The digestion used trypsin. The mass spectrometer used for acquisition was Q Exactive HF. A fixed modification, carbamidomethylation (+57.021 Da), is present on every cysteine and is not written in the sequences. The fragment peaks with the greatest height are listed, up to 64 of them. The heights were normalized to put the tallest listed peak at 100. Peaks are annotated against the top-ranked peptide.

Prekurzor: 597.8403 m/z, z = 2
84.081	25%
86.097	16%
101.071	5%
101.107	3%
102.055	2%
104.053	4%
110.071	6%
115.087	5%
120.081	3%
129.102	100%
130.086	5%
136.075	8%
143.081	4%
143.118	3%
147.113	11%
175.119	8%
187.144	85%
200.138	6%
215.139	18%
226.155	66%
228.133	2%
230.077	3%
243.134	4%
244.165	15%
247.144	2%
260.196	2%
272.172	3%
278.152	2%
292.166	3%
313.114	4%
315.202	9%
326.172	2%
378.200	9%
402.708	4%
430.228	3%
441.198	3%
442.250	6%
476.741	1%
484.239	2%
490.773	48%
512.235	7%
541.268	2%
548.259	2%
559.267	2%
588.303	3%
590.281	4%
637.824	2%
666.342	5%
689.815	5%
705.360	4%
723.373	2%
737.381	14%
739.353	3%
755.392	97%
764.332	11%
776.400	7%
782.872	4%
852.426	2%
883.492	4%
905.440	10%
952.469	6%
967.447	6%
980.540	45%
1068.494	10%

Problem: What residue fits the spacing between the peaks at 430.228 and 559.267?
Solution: The gap equals 129.039 and corresponds to glutamate (E), which has a residue mass of 129.043.

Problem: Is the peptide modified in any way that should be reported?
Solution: No.

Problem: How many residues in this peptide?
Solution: Residues: 11.

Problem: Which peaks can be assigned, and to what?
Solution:
147.113,y(1)
244.165,y(2)
315.202,y(3)
430.228,y(4)
559.267,y(5)
755.392,y(7)
378.200,y(7)^2
883.492,y(8)
442.250,y(8)^2
980.540,y(9)
490.773,y(9)^2
215.139,b(2)
129.102,y(1)-H2O
130.086,y(1)-NH3
226.155,y(2)-H2O
737.381,y(7)-H2O
187.144,a(2)
326.172,int. PVE
441.198,int. PVED
512.235,int. PVEDA
666.342,int. PKPVED
84.081,immonium K-NH3
86.097,immonium L/I
101.107,immonium K
102.055,immonium E

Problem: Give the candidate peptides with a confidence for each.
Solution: TIPKPVEDAPK
Confidence: very high, 99%

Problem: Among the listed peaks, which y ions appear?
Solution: y1, y2, y3, y4, y5, y7, y8 and y9.

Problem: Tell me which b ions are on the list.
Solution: b2.

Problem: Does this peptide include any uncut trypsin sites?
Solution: The peptide contains none.